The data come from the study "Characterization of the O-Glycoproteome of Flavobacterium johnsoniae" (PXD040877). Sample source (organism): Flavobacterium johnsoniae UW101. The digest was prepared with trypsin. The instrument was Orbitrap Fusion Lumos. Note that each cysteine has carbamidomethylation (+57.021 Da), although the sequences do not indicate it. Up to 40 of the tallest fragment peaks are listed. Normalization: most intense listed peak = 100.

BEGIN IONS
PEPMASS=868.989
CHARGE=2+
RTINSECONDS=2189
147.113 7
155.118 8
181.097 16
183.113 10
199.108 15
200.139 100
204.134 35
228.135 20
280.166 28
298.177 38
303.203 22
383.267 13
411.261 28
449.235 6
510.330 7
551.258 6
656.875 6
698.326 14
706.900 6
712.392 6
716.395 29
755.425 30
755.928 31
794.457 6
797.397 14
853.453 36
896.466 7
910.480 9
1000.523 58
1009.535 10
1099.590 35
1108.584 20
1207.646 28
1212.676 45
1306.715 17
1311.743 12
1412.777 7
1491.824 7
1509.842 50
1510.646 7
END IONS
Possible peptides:
1. NIPTVLVFHNGE(+14.02)VVGK 0.85
Modifications: methylation on E12; Calculated mass: 1735.9621 Da; Explained intensity: 77%; Bond coverage: 11 of 15; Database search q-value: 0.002; Protein match: Thioredoxin (Fjoh_1343, A5FK98); Location: 72-87; Organism: Flavobacterium johnsoniae; Precursor neutral mass: 1735.963 Da
Ion assignments:
147.113 y1
181.097 PT-H2O internal
199.108 PT internal
200.139 a2
204.134 y2
228.135 b2
280.166 PTV-H2O internal
298.177 PTV internal
303.203 y3
411.261 IPTV internal
510.330 PTVLV internal
706.900 y13^2+
716.395 y7
755.425 y14^2+
755.928 y14^2+ 13C
853.453 y8
1000.523 y9
1099.590 y10
1212.676 y11
1311.743 y12
1491.824 y14-H2O
1509.842 y14